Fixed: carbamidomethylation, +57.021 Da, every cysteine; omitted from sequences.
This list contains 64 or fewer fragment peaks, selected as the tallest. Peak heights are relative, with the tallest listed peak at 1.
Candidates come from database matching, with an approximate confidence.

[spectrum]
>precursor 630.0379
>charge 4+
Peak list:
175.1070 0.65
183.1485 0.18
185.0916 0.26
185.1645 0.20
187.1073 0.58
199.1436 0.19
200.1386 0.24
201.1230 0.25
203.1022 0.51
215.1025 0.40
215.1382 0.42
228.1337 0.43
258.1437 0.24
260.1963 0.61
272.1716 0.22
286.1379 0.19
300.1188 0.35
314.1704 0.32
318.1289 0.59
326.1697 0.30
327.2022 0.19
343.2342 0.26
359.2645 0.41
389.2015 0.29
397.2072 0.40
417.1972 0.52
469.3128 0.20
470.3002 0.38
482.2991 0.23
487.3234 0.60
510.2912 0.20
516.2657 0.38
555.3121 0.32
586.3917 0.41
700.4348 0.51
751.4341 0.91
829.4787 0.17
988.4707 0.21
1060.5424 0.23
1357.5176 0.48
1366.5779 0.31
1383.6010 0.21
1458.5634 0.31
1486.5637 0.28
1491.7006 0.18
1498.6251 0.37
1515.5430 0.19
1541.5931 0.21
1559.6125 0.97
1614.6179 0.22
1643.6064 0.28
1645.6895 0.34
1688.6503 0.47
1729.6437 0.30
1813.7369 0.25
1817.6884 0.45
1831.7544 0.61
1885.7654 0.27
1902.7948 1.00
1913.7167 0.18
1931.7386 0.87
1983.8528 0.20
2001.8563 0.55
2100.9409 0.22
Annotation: y17 = 1902.7948, b15 = 1559.6125, b18 = 1931.7386, a2 = 175.1070, y16 = 1831.7544, y2 = 260.1963, y4 = 487.3234, b3 = 318.1289, DV-CO internal = 187.1073, y18 = 2001.8563, b4 = 417.1972, b2 = 203.1022, y6 = 700.4348, b16 = 1688.6503, b17 = 1817.6884, VQ internal = 228.1337, y5 = 586.3917, y3 = 359.2645, DV internal = 215.1025, b5 = 516.2657, y4-NH3 = 470.3002, y13 = 1498.6251, b3-H2O = 300.1188, y14 = 1645.6895, DVV internal = 314.1704, a4 = 389.2015, y17-NH3 = 1885.7654, b2-H2O = 185.0916, y16-H2O = 1813.7369, VQ-CO internal = 200.1386, y19 = 2100.9409, b15-H2O = 1541.5931, y18-H2O = 1983.8528, y4-H2O = 469.3128, VV internal = 199.1436, VQV internal = 327.2022, b18-H2O = 1913.7167, y7 = 829.4787
Best candidate: TTDVVVAGEFDQGSDEENVQVLK with a calcium ion in place of two protons (+37.947 Da) (unlocalised) [0.90]
From protein: Chymotrypsinogen B (Ctrb1, Q9CR35)
Neutral mass: 2516.122 Da

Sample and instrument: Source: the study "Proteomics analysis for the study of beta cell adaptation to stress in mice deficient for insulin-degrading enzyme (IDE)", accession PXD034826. Sample from Mus musculus. Conditions of this sample: strain: NOD; material: pancreatic islets. The enzyme used for digestion was trypsin. Run on timsTOF. Multiply charged fragments may be listed at their singly charged m/z, since the data were charge-deconvoluted.